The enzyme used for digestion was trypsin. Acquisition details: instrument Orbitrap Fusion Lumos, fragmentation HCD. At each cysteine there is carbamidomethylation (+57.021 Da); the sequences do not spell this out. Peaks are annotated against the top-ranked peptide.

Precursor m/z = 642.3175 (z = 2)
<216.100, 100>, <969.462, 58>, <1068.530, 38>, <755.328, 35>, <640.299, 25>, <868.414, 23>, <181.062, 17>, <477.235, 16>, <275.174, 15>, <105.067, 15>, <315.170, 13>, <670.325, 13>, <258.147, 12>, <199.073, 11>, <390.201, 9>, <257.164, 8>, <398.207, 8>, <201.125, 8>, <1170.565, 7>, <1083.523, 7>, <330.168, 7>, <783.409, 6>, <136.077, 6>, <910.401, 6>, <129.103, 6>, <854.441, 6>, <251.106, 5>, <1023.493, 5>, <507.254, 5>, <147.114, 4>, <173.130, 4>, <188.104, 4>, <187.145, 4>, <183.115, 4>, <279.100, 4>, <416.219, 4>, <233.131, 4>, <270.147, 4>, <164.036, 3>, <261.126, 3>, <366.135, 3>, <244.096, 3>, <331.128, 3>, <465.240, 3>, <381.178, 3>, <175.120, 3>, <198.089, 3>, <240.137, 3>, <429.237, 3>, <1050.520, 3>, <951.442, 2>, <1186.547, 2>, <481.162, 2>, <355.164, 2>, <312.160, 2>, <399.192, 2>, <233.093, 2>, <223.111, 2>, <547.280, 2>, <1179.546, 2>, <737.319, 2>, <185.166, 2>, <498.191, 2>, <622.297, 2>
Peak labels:
- 147.114: y1
- 275.174: y2
- 390.201: y3
- 477.235: y4
- 640.299: y5
- 755.328: y6
- 868.414: y7
- 969.462: y8
- 1068.530: y9
- 216.100: b2
- 315.170: b3
- 416.219: b4
- 129.103: y1-H2O
- 257.164: y2-H2O
- 258.147: y2-NH3
- 737.319: y6-H2O
- 1050.520: y9-H2O
- 198.089: b2-H2O
- 199.073: b2-NH3
- 398.207: b4-H2O
- 399.192: b4-NH3
- 188.104: a2
- 173.130: internal-VT-CO
- 183.115: internal-VT-H2O
- 201.125: internal-VT
- 223.111: internal-YS-CO
- 233.093: internal-YS-H2O
- 244.096: internal-DQ
- 251.106: internal-YS
- 279.100: internal-DY
- 312.160: internal-TID-H2O
- 330.168: internal-TID
- 331.128: internal-SDQ
- 366.135: internal-DYS
- 429.237: internal-VTID
- 481.162: internal-DYSD
- 136.077: Y immonium
Likeliest peptide: SQVTIDYSDQK 99%
Formula: C54H86N14O22 | Calculated mass: 1282.6041 Da | Mass error: +12.7 ppm | Order not fixed by the main ion series: S1-Q2